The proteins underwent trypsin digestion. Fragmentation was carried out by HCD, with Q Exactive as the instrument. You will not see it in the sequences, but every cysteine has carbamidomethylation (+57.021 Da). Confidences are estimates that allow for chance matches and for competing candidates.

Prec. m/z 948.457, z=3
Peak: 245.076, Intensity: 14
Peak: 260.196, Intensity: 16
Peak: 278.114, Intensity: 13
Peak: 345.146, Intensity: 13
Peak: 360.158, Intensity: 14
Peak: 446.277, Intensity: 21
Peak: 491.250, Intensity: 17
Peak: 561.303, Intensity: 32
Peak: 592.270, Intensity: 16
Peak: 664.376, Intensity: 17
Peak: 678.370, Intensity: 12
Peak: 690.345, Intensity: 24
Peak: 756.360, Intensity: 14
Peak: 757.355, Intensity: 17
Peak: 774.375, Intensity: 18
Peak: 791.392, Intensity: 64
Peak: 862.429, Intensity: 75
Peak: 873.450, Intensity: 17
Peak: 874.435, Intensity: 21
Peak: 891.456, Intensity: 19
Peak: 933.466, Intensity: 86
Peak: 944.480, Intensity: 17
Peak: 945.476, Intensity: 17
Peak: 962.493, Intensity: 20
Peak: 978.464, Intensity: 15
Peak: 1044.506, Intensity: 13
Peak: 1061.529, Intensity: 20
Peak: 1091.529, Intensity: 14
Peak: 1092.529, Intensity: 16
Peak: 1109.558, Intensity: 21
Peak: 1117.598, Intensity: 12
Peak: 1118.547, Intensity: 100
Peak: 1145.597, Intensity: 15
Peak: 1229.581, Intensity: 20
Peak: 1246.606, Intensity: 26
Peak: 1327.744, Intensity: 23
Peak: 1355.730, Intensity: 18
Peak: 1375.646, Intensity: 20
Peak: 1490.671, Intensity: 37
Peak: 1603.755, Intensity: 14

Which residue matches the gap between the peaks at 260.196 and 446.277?
They sit 186.081 apart, and that matches tryptophan (W) (residue mass 186.079).

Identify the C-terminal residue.
K, lysine.

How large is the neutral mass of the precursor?
Applying (m/z − 1.00728) × 3 yields 2842.349 Da.

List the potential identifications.
SVYNQSLVAFMLDEQGQAATEDWIK
Match probability: 99%
Other contenders: none

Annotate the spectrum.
{"int. DE": 245.076, "y2": 260.196, "int. YN": 278.114, "int. MLD": 360.158, "y3": 446.277, "y4": 561.303, "b5": 592.270, "y5": 690.345, "b7-H2O": 774.375, "y6": 791.392, "y7": 862.429, "b8-H2O": 873.450, "b8-NH3": 874.435, "b8": 891.456, "y8": 933.466, "b9-H2O": 944.480, "b9-H2O isotope": 945.476, "b9": 962.493, "y9-NH3": 1044.506, "y9": 1061.529, "b10-NH3": 1092.529, "b10": 1109.558, "y10": 1118.547, "y11-NH3": 1229.581, "y11": 1246.606, "y12": 1375.646, "y13": 1490.671, "y14": 1603.755}

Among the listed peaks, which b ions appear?
b5, b8, b9 and b10.